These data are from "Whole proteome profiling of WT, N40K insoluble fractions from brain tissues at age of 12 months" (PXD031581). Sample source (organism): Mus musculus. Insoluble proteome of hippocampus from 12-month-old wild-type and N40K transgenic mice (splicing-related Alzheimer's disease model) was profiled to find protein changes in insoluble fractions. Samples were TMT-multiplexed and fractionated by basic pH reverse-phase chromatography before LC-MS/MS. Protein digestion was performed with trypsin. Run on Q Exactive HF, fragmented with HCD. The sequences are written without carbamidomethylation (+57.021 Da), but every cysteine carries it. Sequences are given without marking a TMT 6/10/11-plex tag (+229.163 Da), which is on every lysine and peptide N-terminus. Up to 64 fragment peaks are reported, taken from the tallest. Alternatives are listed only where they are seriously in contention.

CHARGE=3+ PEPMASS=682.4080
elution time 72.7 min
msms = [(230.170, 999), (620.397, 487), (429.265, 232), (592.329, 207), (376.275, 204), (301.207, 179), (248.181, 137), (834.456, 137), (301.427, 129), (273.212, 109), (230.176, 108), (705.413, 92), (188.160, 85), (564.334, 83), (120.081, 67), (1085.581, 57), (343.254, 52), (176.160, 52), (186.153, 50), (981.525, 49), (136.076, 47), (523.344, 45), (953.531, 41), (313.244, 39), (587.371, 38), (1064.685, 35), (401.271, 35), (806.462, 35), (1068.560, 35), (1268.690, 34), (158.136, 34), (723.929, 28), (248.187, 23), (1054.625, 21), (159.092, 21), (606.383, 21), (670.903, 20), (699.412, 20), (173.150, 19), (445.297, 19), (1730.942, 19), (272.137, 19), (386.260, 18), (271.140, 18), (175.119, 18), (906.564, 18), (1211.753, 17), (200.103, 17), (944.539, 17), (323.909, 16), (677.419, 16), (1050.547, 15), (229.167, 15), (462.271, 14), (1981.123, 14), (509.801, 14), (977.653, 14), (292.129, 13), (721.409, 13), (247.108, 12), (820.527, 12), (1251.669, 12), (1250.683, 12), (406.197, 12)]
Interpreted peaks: {"y1": 376.275, "y2": 523.344, "y3": 620.397, "y4": 977.653, "y5": 1064.685, "y6": 1211.753, "y6^2": 606.383, "y7^2": 670.903, "b1": 301.207, "b2": 429.265, "b3": 592.329, "b4": 705.413, "b5": 834.456, "b6": 981.525, "b7": 1068.560, "b7-H2O": 1050.547, "a1": 273.212, "a2": 401.271, "a3": 564.334, "a4": 677.419, "a5": 806.462, "a6": 953.531, "internal QY": 292.129, "internal YIE": 406.197, "internal SK": 445.297, "internal EFSK": 721.409, "imm(F)": 120.081, "imm(Y)": 136.076, "cleaved tag": 230.170}
Match: AQYIEFSKPFK 0.99
Mass error: +2.7 ppm; Intensity explained: 73%; Protein: Glutamate receptor ionotropic, NMDA 1 (Grin1, P35438); Protein's organism: Mus musculus; Measured neutral mass: 2044.202 Da